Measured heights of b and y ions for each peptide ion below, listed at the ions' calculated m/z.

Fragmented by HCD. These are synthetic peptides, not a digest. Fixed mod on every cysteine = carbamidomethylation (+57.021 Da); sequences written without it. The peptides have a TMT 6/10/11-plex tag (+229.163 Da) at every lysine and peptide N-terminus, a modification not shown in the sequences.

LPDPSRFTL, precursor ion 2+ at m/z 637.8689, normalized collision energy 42
132.102|1 (y1)
233.150|6 (y2)
343.254|55 (b1)
440.307|2 (b2)
448.264|3 (b6 2+)
536.319|2 (y4)
555.334|70 (b3)
623.351|2 (y5)
720.404|100 (y6)
739.419|2 (b5)
932.484|7 (y8)

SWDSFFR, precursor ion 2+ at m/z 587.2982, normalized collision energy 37
175.119|56 (y1)
317.202|18 (b1)
322.187|6 (y2)
469.256|4 (y3)
503.282|8 (b2)
556.288|100 (y4)
618.308|85 (b3)
671.315|8 (y5)
705.341|54 (b4)
852.409|39 (b5)
857.394|11 (y6)
999.477|15 (b6)

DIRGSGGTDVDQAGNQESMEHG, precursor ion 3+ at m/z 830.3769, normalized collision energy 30
213.098|73 (y2)
342.141|13 (y3)
345.197|27 (b1)
544.780|82 (b9 2+)
560.213|18 (y5)
594.315|14 (b10 2+)
651.828|100 (b11 2+)
689.256|6 (y6)
715.857|54 (b12 2+)
751.376|32 (b13 2+)
779.887|21 (b14 2+)
836.908|25 (b15 2+)
900.937|18 (b16 2+)
965.459|31 (b17 2+)
988.379|10 (y9)
1008.975|24 (b18 2+)
1059.416|6 (y10)
1074.495|13 (b19 2+)
1088.553|7 (b9)
1139.016|54 (b20 2+)
1302.649|8 (b11)

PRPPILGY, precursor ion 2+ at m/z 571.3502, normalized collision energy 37
182.081|83 (y1)
239.103|77 (y2)
339.218|34 (b4 2+)
352.187|15 (y3)
395.760|86 (b5 2+)
452.303|100 (b6 2+)
480.813|72 (b7 2+)
483.324|36 (b2)
580.377|2 (b3)
659.376|64 (y6)
677.430|3 (b4)
790.514|65 (b5)
815.477|5 (y7)
903.598|31 (b6)
960.619|19 (b7)

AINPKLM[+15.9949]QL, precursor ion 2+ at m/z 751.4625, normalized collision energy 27
260.160|5 (y2)
301.207|65 (b1)
407.196|13 (y3)
414.291|82 (b2)
487.799|8 (y6 2+)
491.826|30 (b5 2+)
520.280|4 (y4)
528.334|91 (b3)
548.368|55 (b6 2+)
621.886|69 (b7 2+)
685.915|100 (b8 2+)
974.591|49 (y6)
982.645|6 (b5)
1088.634|39 (y7)
1095.729|7 (b6)
1201.718|20 (y8)

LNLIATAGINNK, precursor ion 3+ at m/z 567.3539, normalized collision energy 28
302.684|11 (y3 2+)
359.226|5 (y4 2+)
376.276|26 (y1)
387.737|3 (y5 2+)
423.256|4 (y6 2+)
457.297|5 (b2)
473.780|3 (y7 2+)
490.319|38 (y2)
570.381|36 (b3)
604.362|100 (y3)
683.465|31 (b4)
717.446|10 (y4)
754.502|32 (b5)
774.467|37 (y5)
845.504|8 (y6)
855.550|13 (b6)
926.587|11 (b7)
946.552|4 (y7)
983.609|62 (b8)
1017.589|4 (y8)
1096.693|5 (b9)

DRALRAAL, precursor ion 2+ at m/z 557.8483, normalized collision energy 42
132.102|9 (y1)
203.139|5 (y2)
343.213|2 (b4 2+)
345.197|27 (b1)
385.753|19 (y7 2+)
421.264|14 (b5 2+)
430.277|5 (y4)
456.782|8 (b6 2+)
492.301|29 (b7 2+)
501.298|100 (b2)
543.361|2 (y5)
572.335|1 (b3)
614.398|7 (y6)
685.419|4 (b4)
770.500|7 (y7)
912.558|1 (b6)

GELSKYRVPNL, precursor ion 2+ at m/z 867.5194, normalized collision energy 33
246.145|5 (y2)
287.192|13 (b1)
343.198|28 (y3)
416.234|44 (b2)
442.266|8 (y4)
529.318|18 (b3)
559.848|3 (y7 2+)
598.367|14 (y5)
603.364|9 (y8 2+)
616.350|10 (b4)
646.890|100 (b7 2+)
659.906|33 (y9 2+)
696.424|44 (b8 2+)
724.427|5 (y10 2+)
744.951|6 (b9 2+)
761.430|17 (y6)
801.972|55 (b10 2+)
973.608|11 (b5)
1118.688|10 (y7)
1136.672|4 (b6)
1205.720|19 (y8)
1318.804|16 (y9)
1447.847|7 (y10)

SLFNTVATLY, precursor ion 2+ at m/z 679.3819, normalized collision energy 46
182.081|6 (y1)
295.165|3 (y2)
317.202|26 (b1)
430.286|67 (b2)
577.355|78 (b3)
691.398|100 (b4)
792.445|66 (b5)
891.514|10 (b6)
962.551|4 (b7)

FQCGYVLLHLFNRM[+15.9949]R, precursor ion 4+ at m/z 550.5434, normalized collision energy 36
175.119|14 (y1)
330.508|6 (y7 3+)
368.203|3 (y8 3+)
370.187|2 (y5 2+)
377.239|32 (b1)
405.897|3 (y9 3+)
426.729|7 (y6 2+)
438.920|2 (y10 3+)
495.259|21 (y7 2+)
505.297|48 (b2)
512.282|2 (y12 3+)
551.801|31 (y8 2+)
608.343|58 (y9 2+)
657.877|42 (y10 2+)
665.328|17 (b3)
722.349|100 (b4)
730.900|2 (b10 2+)
739.408|13 (y11 2+)
767.919|12 (y12 2+)
847.935|2 (y13 2+)
852.451|1 (y6)
885.413|50 (b5)
984.481|16 (b6)
1097.565|3 (b7)
1210.649|1 (b8)